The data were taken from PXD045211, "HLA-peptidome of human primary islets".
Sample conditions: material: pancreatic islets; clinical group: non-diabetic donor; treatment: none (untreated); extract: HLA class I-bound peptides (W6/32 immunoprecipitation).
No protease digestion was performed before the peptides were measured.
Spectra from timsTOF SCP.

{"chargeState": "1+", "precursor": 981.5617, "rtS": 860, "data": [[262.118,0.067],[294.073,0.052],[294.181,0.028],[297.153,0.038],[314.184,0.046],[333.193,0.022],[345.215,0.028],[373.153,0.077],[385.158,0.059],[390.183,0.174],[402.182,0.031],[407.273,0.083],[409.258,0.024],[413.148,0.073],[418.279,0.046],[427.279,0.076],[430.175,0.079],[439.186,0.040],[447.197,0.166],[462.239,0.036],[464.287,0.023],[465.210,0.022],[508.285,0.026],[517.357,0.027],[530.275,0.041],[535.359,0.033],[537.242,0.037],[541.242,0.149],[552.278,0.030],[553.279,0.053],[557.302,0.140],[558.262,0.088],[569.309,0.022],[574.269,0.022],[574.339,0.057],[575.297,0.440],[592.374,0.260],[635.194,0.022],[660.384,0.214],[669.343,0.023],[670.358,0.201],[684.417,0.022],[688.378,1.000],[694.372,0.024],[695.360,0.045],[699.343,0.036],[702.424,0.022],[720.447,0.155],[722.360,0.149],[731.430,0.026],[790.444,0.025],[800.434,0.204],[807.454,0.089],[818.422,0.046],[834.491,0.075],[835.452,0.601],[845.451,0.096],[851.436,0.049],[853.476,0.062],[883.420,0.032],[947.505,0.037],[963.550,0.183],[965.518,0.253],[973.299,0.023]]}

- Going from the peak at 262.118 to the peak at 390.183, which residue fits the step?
  The observed gap, 128.065, agrees with the residue mass of glutamine (Q), 128.059.

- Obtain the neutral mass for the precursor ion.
  980.554 Da. Working: subtract the proton mass 1.00728 from the m/z, then multiply by 1.

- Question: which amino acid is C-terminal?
  That is lysine (K).

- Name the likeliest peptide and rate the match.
  FNQGKIFK
P(correct): 99%

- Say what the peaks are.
  b2 = 262.118; y2 = 294.181; int. QGK = 314.184; b3 = 390.183; y3 = 407.273; b4-NH3 = 430.175; b4 = 447.197; y4-H2O = 517.357; y4 = 535.359; b5-H2O = 557.302; b5-NH3 = 558.262; b5 = 575.297; y5 = 592.374; a6 = 660.384; b6-H2O = 670.358; b6 = 688.378; y6 = 720.447; a7 = 807.454; b7-NH3 = 818.422; y7 = 834.491; b7 = 835.452; precursor-H2O = 963.550

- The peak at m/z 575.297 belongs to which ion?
  The peak at m/z 575.297 is the ion b5, which here means the first 5 residues (FNQGK), charge 1+.

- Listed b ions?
  b2, b3, b4, b5, b6 and b7.